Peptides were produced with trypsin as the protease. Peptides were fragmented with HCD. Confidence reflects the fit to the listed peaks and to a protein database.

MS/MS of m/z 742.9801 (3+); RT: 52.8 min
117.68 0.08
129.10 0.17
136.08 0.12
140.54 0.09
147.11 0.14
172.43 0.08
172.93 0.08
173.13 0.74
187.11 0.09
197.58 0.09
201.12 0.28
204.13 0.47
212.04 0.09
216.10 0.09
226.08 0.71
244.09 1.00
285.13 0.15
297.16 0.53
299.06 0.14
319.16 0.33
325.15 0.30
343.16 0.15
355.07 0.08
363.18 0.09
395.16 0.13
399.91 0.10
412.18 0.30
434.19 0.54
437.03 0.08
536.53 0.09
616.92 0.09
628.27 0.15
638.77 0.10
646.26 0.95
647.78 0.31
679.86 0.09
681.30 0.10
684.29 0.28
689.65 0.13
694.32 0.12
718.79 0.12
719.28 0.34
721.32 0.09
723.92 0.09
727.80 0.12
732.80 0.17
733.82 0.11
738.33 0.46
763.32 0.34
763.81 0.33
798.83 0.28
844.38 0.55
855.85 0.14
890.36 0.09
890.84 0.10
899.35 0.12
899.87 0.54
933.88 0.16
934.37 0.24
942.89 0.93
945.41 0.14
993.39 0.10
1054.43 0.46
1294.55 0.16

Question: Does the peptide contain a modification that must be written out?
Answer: Yes, modified as follows: carbamidomethylation on C9 and deamidation on N17.

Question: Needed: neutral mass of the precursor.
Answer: The m/z less the proton mass (1.00728), all multiplied by 3, is 2225.918 Da.

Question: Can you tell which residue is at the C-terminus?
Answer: Lysine (K).

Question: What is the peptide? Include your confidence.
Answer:
- ENVSSNAAC[Carbamidomethyl]PDHTPTPN[Deamidated]DDGK 99%

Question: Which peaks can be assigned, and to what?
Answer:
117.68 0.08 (unassigned)
129.10 0.17 (y1-18)
136.08 0.12 (unassigned)
140.54 0.09 (unassigned)
147.11 0.14 (y1)
172.43 0.08 (unassigned)
172.93 0.08 (unassigned)
173.13 0.74 (unassigned)
187.11 0.09 (y2-17)
197.58 0.09 (unassigned)
201.12 0.28 (unassigned)
204.13 0.47 (y2)
212.04 0.09 (unassigned)
216.10 0.09 (a2)
226.08 0.71 (b2-18)
244.09 1.00 (b2)
285.13 0.15 (unassigned)
297.16 0.53 (unassigned)
299.06 0.14 (unassigned)
319.16 0.33 (y3)
325.15 0.30 (b3-18)
343.16 0.15 (b3)
355.07 0.08 (unassigned)
363.18 0.09 (unassigned)
395.16 0.13 (unassigned)
399.91 0.10 (unassigned)
412.18 0.30 (b4-18)
434.19 0.54 (y4)
437.03 0.08 (unassigned)
536.53 0.09 (unassigned)
616.92 0.09 (unassigned)
628.27 0.15 (unassigned)
638.77 0.10 (y12-18(2+))
646.26 0.95 (y6)
647.78 0.31 (y12(2+))
679.86 0.09 (unassigned)
681.30 0.10 (unassigned)
684.29 0.28 (b7-18)
689.65 0.13 (unassigned)
694.32 0.12 (unassigned)
718.79 0.12 (y13-18(2+))
719.28 0.34 (y13-17(2+))
721.32 0.09 (unassigned)
723.92 0.09 (unassigned)
727.80 0.12 (y13(2+))
732.80 0.17 (unassigned)
733.82 0.11 (unassigned)
738.33 0.46 (unassigned)
763.32 0.34 (y14(2+))
763.81 0.33 (unassigned)
798.83 0.28 (y15(2+))
844.38 0.55 (y8)
855.85 0.14 (y16(2+))
890.36 0.09 (y17-18(2+))
890.84 0.10 (unassigned)
899.35 0.12 (unassigned)
899.87 0.54 (unassigned)
933.88 0.16 (y18-18(2+))
934.37 0.24 (y18-17(2+))
942.89 0.93 (y18(2+))
945.41 0.14 (y9)
993.39 0.10 (unassigned)
1054.43 0.46 (unassigned)
1294.55 0.16 (y12)

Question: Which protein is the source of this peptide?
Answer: Golgin subfamily A member 5 (GOLGA5, Q8TBA6), residues 200 to 220.

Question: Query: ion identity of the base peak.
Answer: The peak at m/z 244.09 is assigned to b2, which represents the first 2 residues (EN), charge 1+.